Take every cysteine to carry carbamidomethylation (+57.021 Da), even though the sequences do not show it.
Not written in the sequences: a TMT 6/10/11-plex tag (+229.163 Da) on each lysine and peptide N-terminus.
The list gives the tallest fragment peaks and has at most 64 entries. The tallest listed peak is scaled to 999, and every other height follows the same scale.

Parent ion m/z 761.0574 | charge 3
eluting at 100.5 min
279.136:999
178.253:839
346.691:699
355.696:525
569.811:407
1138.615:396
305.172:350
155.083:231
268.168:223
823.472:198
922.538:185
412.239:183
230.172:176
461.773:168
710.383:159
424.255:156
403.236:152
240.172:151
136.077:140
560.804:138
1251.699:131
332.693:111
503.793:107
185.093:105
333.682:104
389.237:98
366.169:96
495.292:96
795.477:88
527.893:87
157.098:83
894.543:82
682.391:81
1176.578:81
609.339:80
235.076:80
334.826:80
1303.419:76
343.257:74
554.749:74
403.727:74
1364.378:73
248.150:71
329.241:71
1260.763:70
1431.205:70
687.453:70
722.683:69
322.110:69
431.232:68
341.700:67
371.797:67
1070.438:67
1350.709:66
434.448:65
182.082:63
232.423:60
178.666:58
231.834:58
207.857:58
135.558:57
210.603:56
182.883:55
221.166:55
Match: GHANTLVTDLP[Oxidation]GIYSMSPY
Certainty: medium
Runners-up: GHANTLVTDLPGIYSM[Oxidation]SPY [very low]
From protein: Ferrous iron transport protein B (Dhaf_0292, B8G0U1)
Organism: Desulfitobacterium hafniense
Neutral mass: 2280.150 Da
Ion assignments (top candidate): 136.077 = imm. Y | 157.098 = internal SP-CO | 182.082 = y1 | 185.093 = internal SP | 230.172 = cleaved tag | 248.150 = b3^2+ | 279.136 = y2 | 305.172 = b4^2+ | 346.691 = b5-H2O^2+ | 355.696 = b5^2+ | 366.169 = y3 | 403.236 = b6-H2O^2+ | 403.727 = b6-NH3^2+ | 412.239 = b6^2+ | 424.255 = b2 | 461.773 = b7^2+ | 495.292 = b3 | 560.804 = b9-H2O^2+ | 569.811 = b9^2+ | 609.339 = b4 | 682.391 = a5 | 710.383 = b5 | 795.477 = a6 | 823.472 = b6 | 894.543 = a7 | 922.538 = b7 | 1138.615 = b9 | 1251.699 = b10

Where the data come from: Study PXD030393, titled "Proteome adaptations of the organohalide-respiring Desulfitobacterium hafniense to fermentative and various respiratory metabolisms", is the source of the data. Biological source: Desulfitobacterium hafniense DCB-2. Conditions of this sample: strain: DCB-2; material: cells; extract: OFF-Gel peptide fraction; fraction: 04. Protease used: trypsin. Spectra were acquired by HCD fragmentation; the instrument was Orbitrap Fusion Lumos.